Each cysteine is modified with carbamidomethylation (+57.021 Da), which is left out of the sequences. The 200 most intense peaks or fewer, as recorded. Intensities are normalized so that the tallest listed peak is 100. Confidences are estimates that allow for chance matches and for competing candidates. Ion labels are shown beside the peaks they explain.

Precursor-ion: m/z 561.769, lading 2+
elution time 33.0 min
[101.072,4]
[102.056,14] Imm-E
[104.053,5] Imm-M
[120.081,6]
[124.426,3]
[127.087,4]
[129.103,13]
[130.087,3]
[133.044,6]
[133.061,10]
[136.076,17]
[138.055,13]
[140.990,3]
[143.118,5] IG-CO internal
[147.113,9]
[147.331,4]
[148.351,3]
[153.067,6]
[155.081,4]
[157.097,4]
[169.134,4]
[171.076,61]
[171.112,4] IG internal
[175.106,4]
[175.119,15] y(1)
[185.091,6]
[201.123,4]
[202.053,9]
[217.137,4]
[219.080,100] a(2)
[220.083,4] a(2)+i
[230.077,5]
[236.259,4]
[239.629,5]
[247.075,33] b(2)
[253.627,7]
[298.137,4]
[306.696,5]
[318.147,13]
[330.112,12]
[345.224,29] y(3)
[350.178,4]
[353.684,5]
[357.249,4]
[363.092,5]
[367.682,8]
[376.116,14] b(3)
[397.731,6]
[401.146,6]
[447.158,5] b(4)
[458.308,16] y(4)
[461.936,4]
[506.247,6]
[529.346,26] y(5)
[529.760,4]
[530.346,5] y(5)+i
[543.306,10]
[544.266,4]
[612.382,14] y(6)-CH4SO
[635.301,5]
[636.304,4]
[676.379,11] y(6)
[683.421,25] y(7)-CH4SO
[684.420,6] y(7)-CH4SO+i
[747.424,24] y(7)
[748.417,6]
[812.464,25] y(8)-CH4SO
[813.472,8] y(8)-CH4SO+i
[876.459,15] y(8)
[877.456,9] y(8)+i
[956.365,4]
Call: DMEAM[Oxidation]AIGLR
Match confidence: 99%
Not ruled out: -
Modified residues: oxidation on M5
Formula: C45H79N13O16S2
Matched intensity: 55%
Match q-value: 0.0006
Neutral mass: 1121.523 Da

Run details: For digestion, trypsin was used. The instrument was Q Exactive HF, and the fragmentation method was HCD.